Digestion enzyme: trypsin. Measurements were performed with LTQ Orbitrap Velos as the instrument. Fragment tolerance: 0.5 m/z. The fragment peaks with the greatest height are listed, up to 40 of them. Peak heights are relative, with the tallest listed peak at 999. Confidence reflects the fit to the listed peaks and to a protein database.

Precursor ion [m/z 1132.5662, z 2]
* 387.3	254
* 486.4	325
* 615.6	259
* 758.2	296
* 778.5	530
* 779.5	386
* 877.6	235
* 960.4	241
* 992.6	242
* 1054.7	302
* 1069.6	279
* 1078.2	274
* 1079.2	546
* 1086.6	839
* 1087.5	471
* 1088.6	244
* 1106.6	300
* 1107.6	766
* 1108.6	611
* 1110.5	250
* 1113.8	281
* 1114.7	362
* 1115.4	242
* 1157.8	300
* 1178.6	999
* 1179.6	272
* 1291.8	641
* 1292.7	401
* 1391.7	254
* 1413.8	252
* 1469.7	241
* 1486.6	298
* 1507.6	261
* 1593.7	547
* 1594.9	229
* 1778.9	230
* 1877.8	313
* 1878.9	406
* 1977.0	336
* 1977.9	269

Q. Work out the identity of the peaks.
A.
mz,ion
387.3,y3+ +VLR
486.4,y4+ +V
615.6,y5+ +E
778.5,y6+ +Y
877.6,y7+ +V
992.6,y8+ +D
1107.6,y9+ +D
1178.6,y10+ +A
1291.8,y11+ +L
1593.7,y14+ +SSQ
1086.6,b10+
1157.8,b11+ +A
1486.6,b14+ +DDV
1778.9,b16+ +YE
1877.8,b17+ +V
1977.0,b18+ +V
1069.6,b10-NH3+
1469.7,b14-NH3+
1087.5,b10+ M+1
1108.6,y9+ M+1
1179.6,y10+ M+1
1292.7,y11+ M+1
1878.9,b17+ M+1
1977.9,b18+ M+1

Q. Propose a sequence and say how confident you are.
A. [+42.0106]-LDLDTASSQLADDVYEVVLR
Conf.: 85%

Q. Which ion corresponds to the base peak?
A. That peak, m/z 1178.6, is y10+: the last 10 residues (ADDVYEVVLR), charge 1+.

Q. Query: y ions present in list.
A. y3, y4, y5, y6, y7, y8, y9, y10, y11 and y14.

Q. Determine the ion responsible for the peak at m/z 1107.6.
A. The identity of the m/z 1107.6 peak is y9+: the last 9 residues (DDVYEVVLR), charge 1+.